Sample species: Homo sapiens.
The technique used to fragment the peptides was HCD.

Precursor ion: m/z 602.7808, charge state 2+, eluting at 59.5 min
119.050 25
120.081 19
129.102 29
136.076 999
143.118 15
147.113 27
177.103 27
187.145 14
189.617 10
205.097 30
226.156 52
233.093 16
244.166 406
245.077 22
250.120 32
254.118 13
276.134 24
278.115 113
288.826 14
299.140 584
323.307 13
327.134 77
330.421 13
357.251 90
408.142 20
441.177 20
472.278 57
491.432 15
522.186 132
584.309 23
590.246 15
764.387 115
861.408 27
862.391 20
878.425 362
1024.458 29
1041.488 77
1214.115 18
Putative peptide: YYNYEDLPK (0.99)
Mods: none; Theoretical neutral mass: 1203.5448 Da; Precursor error: +1.9 ppm; Explained intensity: 91%; Cleavages seen: 7 of 8; Order taken from the database: Y4-E5
Assignments: {"y1-H2O": 129.102, "immonium Y": 136.076, "y1": 147.113, "y2-H2O": 226.156, "y2": 244.166, "internal ED": 245.077, "internal YN-CO": 250.120, "internal YN": 278.115, "a2": 299.140, "b2": 327.134, "y3": 357.251, "internal YED": 408.142, "b3": 441.177, "y4": 472.278, "internal NYED": 522.186, "y6": 764.387, "y7-NH3": 861.408, "y7": 878.425, "y8-NH3": 1024.458, "y8": 1041.488}